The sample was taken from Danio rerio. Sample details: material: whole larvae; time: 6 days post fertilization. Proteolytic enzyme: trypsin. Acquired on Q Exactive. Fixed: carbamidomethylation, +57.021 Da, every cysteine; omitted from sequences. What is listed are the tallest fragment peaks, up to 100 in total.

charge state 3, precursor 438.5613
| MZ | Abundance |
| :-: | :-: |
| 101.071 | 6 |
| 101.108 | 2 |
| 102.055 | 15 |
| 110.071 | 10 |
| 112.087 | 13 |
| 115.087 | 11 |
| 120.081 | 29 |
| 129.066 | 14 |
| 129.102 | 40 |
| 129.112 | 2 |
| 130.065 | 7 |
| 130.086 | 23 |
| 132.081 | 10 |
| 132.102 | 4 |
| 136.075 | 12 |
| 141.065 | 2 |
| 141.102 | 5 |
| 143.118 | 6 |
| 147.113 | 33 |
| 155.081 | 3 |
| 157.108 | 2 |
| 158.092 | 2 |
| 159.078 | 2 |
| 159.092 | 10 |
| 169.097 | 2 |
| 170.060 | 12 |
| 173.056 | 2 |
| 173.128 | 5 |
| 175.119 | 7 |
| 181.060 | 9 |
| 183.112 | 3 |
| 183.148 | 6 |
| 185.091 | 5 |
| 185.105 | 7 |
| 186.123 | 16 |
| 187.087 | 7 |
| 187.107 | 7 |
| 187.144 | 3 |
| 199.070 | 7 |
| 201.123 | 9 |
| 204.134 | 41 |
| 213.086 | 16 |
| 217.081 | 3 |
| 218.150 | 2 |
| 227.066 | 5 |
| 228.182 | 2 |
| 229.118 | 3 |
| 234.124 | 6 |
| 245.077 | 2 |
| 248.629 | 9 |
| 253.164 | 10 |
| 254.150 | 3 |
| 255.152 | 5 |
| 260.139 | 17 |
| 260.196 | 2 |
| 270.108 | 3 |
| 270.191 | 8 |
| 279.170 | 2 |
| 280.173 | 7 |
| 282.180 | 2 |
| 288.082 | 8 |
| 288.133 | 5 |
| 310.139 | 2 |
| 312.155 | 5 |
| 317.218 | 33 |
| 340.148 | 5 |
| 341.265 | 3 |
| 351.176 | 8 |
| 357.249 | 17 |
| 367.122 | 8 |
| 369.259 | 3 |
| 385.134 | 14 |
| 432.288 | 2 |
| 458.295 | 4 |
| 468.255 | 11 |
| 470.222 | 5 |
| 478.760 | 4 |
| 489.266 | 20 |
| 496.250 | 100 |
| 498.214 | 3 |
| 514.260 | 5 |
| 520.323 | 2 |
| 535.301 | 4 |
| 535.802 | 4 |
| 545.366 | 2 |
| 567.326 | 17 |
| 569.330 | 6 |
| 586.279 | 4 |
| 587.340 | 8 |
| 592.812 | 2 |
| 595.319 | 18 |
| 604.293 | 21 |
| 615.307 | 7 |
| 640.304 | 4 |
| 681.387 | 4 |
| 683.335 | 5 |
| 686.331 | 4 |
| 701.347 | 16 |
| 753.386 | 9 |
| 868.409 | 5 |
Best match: EDLRVPDGDLGK
Estimated confidence: 99%
Molecular formula: C55H92N16O21; Precursor error: -0.2 ppm; Share of listed intensity explained: 59%; Bond coverage: 10 of 11; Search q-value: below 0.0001; From protein: Eukaryotic translation initiation factor 5A-1 (eif5a, Q6NX89); Protein positions: 111-122; Order taken from the database: G8-D9
Marked peaks: {"y1": 147.11, "y2": 204.13, "y3": 317.22, "y5": 489.27, "y6": 604.29, "y7": 701.35, "y7²⁺": 351.18, "y9²⁺": 478.76, "y10²⁺": 535.30, "y11²⁺": 592.81, "b2": 245.08, "b4": 514.26, "y1-H2O": 129.10, "y1-NH3": 130.09, "y2-H2O": 186.12, "y2-NH3": 187.11, "y6-H2O": 586.28, "y7-H2O": 683.34, "b2-H2O": 227.07, "b3-H2O": 340.15, "b4-H2O": 496.25, "b4-H2O²⁺": 248.63, "b5-H2O": 595.32, "a1": 102.06, "a2": 217.08, "internal-DG": 173.06, "internal-PD-CO": 185.09, "internal-DL-CO": 201.12, "internal-PD": 213.09, "internal-DL": 229.12, "internal-PDG": 270.11, "internal-LR": 270.19, "internal-DGD": 288.08, "internal-VPD": 312.16, "internal-LRV": 369.26, "internal-PDGD": 385.13, "internal-RVPD": 468.26, "imm(K)": 101.11, "imm(R-NH3)": 112.09, "imm(R)": 129.11, "y10²⁺ iso1": 535.80}